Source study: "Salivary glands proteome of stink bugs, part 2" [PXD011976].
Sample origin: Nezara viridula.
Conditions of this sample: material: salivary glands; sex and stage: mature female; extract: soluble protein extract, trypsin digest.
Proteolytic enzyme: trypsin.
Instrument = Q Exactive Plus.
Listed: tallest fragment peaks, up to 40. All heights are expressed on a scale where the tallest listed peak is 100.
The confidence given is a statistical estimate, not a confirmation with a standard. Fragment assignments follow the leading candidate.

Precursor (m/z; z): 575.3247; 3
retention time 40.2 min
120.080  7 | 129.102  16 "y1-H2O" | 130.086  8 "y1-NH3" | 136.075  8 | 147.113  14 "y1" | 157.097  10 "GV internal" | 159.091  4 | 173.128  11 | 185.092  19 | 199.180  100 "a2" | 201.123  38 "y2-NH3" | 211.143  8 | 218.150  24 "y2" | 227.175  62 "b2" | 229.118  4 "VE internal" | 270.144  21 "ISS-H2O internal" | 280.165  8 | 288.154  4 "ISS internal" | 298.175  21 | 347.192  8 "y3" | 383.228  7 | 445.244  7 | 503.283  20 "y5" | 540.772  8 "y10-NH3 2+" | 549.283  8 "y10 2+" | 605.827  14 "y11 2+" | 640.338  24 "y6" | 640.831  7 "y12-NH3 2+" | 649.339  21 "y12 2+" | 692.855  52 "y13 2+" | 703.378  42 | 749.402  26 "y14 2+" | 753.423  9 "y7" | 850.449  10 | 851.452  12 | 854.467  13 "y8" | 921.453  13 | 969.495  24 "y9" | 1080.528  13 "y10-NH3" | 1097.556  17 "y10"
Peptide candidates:
  ILISSLQDTLHGVEAK (prob. 99%)
Modified residues: none; Formula: C76H130N20O25; Calculated monoisotopic mass: 1722.9516 Da; Cleavages seen: 13 of 15; Residues whose order the peaks leave open: G12-V13